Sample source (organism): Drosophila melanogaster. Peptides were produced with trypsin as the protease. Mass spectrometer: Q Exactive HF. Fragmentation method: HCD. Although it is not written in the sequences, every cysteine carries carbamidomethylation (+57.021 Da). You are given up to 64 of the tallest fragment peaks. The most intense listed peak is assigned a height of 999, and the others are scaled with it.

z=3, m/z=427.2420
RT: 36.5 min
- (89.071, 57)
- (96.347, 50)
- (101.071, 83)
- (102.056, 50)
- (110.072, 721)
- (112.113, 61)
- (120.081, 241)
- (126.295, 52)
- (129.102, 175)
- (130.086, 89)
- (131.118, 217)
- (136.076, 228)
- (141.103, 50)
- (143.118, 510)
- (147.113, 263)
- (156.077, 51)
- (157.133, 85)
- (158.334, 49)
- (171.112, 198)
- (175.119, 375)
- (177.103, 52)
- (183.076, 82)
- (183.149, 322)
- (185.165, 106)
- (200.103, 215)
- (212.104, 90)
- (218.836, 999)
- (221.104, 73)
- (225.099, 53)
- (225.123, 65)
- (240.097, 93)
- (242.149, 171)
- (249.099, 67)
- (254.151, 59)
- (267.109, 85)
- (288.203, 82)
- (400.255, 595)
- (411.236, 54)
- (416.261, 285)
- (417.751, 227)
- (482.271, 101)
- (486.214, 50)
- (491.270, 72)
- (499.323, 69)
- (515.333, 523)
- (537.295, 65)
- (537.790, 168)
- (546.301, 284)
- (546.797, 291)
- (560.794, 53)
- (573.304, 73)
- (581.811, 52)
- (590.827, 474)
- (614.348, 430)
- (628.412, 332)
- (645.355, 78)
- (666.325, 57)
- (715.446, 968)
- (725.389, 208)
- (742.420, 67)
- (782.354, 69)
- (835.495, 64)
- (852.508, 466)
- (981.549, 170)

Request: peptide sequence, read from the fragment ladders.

The precursor at m/z 427.2420, charge 3+, has a neutral mass of 1278.704 Da.

Stepping through the y ions from the C-terminus, beginning from water plus a proton (19.018):
y1 175.119: +156.101 = R
y2 288.203: +113.084 = L/I
y3 416.261: +128.058 = Q
y4 515.333: +99.072 = V
y5 628.412: +113.079 = L/I
y6 715.446: +87.034 = S
y7 852.508: +137.062 = H
y8 981.549: +129.041 = E
From the end of the y ladder to the whole peptide (MH+): 298.16 = a gap, not read here

So far the sequence reads [298.16 Da]EHSLVQLR, with masses in place of the unread parts. L = Leu or Ile.

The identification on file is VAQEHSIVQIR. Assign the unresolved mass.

298.16 Da is VAQ, whose residues add up to 298.164.
The whole peptide comes to 1278.704 Da, against 1278.704 measured.

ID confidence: high
What each peak is:
imm. Q: 101.071
imm. E: 102.056
imm. H: 110.072
a2: 143.118
b2: 171.112
y1: 175.119
internal AQ: 200.103
internal HS: 225.099
internal QI: 242.149
internal EH-H2O: 249.099
internal EH: 267.109
y2: 288.203
y3: 416.261
y7-H2O 2+: 417.751
y8-H2O 2+: 482.271
y8 2+: 491.270
y4: 515.333
y9-H2O 2+: 546.301
y9-NH3 2+: 546.797
y10 2+: 590.827
y5: 628.412
y6: 715.446
y7: 852.508
y8: 981.549